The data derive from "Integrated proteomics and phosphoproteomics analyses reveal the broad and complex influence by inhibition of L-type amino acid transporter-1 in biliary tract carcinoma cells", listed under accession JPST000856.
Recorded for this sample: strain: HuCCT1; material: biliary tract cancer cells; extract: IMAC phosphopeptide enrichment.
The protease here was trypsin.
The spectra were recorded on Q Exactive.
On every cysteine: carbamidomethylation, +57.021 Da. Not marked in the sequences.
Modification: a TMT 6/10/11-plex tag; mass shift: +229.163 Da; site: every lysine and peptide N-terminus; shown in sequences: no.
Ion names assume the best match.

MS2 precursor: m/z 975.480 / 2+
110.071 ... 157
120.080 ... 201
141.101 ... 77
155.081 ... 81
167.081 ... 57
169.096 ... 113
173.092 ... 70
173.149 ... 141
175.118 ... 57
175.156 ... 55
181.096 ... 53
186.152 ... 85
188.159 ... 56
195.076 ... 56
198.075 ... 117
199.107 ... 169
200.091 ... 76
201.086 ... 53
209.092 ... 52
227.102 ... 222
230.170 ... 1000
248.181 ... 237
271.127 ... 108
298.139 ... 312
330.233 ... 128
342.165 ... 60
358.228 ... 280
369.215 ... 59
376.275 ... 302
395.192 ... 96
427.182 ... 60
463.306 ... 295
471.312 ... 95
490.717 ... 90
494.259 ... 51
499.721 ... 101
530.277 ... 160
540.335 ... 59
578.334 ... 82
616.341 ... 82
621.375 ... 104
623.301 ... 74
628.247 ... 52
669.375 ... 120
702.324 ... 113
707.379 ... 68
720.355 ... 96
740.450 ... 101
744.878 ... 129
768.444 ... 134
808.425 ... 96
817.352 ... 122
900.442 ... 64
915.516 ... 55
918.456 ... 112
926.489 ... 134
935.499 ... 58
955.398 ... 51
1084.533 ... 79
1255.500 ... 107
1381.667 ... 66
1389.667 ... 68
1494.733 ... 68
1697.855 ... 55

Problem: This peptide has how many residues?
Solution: Residue count: 12.

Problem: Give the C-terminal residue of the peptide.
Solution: K, lysine.

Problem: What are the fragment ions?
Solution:
  376.275 y1
  463.306 y2
  578.334 y3
  707.379 y4
  808.425 y5
  1084.533 y7
  358.228 b1
  471.312 b2
  1381.667 y10-H3PO4
  540.335 b3-H3PO4
  669.375 b4-H3PO4
  768.444 b5-H3PO4
  915.516 b6-H3PO4
  1389.667 b10-H3PO4
  330.233 a1
  926.489 parent-H3PO4²⁺
  120.080 immonium F
  230.170 tag ion

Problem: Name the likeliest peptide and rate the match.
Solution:
1) QLS(ph)EVFETEDSK: almost certain, 99%

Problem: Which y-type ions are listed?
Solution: y1, y2, y3, y4, y5 and y7.

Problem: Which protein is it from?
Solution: Cell division cycle-associated protein 3 (CDCA3, Q99618), residues 92 to 103.

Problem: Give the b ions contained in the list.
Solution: b1 and b2.

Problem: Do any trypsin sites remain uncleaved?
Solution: No site was missed.